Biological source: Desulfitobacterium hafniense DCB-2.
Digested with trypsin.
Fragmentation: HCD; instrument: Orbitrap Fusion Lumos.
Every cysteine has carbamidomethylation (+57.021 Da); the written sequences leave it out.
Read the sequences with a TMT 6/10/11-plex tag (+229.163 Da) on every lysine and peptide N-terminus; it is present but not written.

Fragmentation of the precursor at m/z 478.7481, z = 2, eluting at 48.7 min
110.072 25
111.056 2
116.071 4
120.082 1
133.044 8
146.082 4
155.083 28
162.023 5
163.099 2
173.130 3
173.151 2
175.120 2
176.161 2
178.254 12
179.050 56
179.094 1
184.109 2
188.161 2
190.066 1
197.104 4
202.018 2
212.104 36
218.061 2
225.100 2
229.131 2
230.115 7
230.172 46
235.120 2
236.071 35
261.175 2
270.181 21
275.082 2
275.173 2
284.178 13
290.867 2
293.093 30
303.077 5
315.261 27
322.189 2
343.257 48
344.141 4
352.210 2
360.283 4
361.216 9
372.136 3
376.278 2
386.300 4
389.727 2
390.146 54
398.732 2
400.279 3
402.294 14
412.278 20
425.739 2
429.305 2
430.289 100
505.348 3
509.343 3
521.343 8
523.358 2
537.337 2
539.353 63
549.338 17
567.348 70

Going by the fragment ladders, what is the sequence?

Precursor: m/z 478.7481; charge: 2+; neutral mass: 955.482 Da.

y-ion ladder, read starting at the C-terminus, from H2O plus a proton (19.018):
y1 179.050: +160.032 = C(+57.02)
y2 236.071: +57.021 = G
y3 293.093: +57.022 = G
y4 390.146: +97.053 = P
Remaining mass between the last y ion and MH+: 566.34 = residues not identified by this step

b ions in order from the N-terminus, measured from a proton (1.007):
b1 343.257: +342.250 = L/I with the terminal +229.16
b2 430.289: +87.032 = S
b3 567.348: +137.059 = H

The peptide ISHPGGC is the match, with a theoretical mass of 955.475 Da. These steps cannot tell L from I.

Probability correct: 0.99
Interpreted peaks: imm H at 110.072, imm C(cam) at 133.044, internal PG at 155.083, y1+ at 179.050, internal SH-CO at 197.104, internal PGG at 212.104, y2-H2O+ at 218.061, internal SH at 225.100, tag ion at 230.172, internal HP at 235.120, y2+ at 236.071, y3-H2O+ at 275.082, y3+ at 293.093, a1+ at 315.261, b1+ at 343.257, b5-H2O++ at 352.210, b5++ at 361.216, y4-H2O+ at 372.136, b6++ at 389.727, y4+ at 390.146, a2+ at 402.294, b2-H2O+ at 412.278, b2+ at 430.289, a3+ at 539.353, b3-H2O+ at 549.338, b3+ at 567.348